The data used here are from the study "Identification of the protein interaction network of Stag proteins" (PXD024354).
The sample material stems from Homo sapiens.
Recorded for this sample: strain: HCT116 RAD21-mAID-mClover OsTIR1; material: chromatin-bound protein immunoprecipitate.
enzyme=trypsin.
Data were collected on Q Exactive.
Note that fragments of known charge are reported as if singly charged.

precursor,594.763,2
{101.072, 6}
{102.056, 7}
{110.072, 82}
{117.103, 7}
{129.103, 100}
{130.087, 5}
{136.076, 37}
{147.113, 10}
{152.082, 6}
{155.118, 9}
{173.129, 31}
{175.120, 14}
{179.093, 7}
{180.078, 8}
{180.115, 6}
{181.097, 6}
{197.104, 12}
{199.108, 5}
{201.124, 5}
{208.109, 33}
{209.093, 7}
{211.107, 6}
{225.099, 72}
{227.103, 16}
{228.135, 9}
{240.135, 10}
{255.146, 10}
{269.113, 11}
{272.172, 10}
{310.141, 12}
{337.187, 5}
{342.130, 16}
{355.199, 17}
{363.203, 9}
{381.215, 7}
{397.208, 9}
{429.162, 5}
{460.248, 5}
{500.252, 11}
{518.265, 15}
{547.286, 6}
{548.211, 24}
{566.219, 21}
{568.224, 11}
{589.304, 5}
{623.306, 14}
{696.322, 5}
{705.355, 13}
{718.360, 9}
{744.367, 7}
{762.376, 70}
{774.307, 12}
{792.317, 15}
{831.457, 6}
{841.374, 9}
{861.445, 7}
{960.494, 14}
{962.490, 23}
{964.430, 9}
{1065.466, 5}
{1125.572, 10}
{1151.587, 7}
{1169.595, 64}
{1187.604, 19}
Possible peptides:
- HSPEDPEKYS (60%)
Peaks accounted for: immonium E at 102.056, immonium H at 110.072, immonium Y at 136.076, a2 at 197.104, b2 at 225.099, y2 at 269.113, int. PEK-H2O at 337.187, int. PED at 342.130, int. PEK at 355.199, y3 at 397.208, int. SPED at 429.162, int. PEKY at 518.265, b5-H2O at 548.211, b5 at 566.219, int. PEDPE at 568.224, y5 at 623.306, int. PEDPEK at 696.322, b7-H2O at 774.307, b7 at 792.317, y8 at 964.430, b9-H2O at 1065.466